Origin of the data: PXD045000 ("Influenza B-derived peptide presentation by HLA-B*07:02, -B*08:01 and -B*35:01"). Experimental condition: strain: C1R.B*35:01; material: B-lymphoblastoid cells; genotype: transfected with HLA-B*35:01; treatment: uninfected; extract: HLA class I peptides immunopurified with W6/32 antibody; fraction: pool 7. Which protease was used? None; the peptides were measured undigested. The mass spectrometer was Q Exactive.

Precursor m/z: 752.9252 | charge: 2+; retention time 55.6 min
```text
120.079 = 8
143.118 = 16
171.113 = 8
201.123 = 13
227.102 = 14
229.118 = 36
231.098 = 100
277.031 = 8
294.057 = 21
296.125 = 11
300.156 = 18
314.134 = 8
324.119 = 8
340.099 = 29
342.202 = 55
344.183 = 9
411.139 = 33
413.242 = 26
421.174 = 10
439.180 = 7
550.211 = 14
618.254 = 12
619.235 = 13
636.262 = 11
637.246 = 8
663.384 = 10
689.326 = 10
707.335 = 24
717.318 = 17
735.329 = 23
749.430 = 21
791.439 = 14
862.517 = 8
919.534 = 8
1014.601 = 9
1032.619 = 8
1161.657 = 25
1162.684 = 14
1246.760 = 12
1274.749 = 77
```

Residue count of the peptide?
The peptide is 13 residues long.

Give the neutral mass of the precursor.
1503.836 Da, found by subtracting 1.00728 from the m/z and multiplying the difference by 2.

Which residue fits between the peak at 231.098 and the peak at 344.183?
Observed 113.085, residue mass 113.084, matched to leucine or isoleucine (L/I).

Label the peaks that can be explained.
231.098	y2 +PD
344.183	y3 +L
171.113	b2 +GI
300.156	b3 +E
413.242	b4 +L
663.384	b6 +LH
791.439	b7 +Q
919.534	b8 +K
1032.619	b9 +L
1161.657	b10 +E
1274.749	b11 +L
1014.601	b9-H2O
143.118	a2
1246.760	a11

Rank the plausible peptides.
GIELLHQKLELPD (confidence 0.99)

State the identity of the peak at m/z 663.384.
Peak m/z 663.384 -> b6: the first 6 residues (GIELLH), charge 1+.